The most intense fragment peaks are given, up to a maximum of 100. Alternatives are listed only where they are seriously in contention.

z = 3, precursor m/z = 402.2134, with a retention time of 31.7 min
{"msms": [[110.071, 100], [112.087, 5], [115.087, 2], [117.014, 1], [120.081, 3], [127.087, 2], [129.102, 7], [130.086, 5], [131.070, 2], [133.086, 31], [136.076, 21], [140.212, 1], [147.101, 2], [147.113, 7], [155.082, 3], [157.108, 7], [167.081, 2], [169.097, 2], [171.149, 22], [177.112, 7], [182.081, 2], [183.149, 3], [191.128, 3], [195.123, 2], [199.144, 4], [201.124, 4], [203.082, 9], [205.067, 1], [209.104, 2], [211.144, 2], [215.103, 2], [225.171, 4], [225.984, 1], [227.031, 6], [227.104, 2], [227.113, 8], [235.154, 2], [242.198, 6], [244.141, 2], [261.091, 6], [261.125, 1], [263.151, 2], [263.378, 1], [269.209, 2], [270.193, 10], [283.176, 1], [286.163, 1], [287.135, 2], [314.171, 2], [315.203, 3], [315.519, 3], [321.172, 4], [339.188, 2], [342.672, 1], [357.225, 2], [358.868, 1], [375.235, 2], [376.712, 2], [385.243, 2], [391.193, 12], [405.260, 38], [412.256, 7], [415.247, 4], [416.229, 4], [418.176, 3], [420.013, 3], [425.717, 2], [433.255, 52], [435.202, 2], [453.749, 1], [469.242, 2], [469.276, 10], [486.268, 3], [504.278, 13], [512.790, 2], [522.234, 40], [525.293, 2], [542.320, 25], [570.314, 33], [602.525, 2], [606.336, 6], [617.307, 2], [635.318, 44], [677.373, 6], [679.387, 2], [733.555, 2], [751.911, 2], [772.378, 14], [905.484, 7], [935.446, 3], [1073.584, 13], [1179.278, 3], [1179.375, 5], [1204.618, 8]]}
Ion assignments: {"y3 +REM": 435.202, "y4 +S": 522.234, "y5 +L": 635.318, "y6 +H": 772.378, "y7 +Y": 935.446, "b2 +RL": 270.193, "b3 +Y": 433.255, "b4 +H": 570.314, "y2-H2O": 261.091, "y3-NH3": 418.176, "y5-H2O": 617.307, "b2-NH3^2+": 127.087, "b3-H2O": 415.247, "b3-NH3": 416.229, "b6-H2O^2+": 376.712, "a2": 242.198, "a3": 405.260, "a4": 542.320, "prec": 1204.618, "int(LS)": 201.124, "int(SR)": 244.141, "int(LSR)": 357.225, "int(LSRE)": 486.268, "immonium H": 110.071, "immonium R-NH3": 112.087, "immonium Y": 136.076}
Peptide: RLYHLSREM [firm]
Mods: none
Formula: C52H85N17O14S
Calculated mass: 1203.6183 Da
Error: +0.1 ppm
Intensity explained: 60%
Cleavages seen: 5 of 8
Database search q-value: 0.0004
Source protein: Eukaryotic translation initiation factor 3 subunit A (EIF3A, Q14152)
Protein positions: 298-306
Order taken from the database: R1-L2, R7-M9
Probably mixed in: VVVDIAHGPPAK, charge 3, m/z 401.57; its peaks: y1 147.113, b2 199.144, y3 315.203, y4 412.256, y5 469.276, y6 606.336, y7 677.373, y9 905.484

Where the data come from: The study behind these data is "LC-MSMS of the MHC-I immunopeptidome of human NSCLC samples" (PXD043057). The specimen is from Homo sapiens. Recorded for this sample: material: lung tumor tissue; clinical group: non-small cell lung carcinoma; extract: MHC class I immunoprecipitation (W6/32), eluted peptides. Prep note: protease digestion skipped. MS used: orbitrap.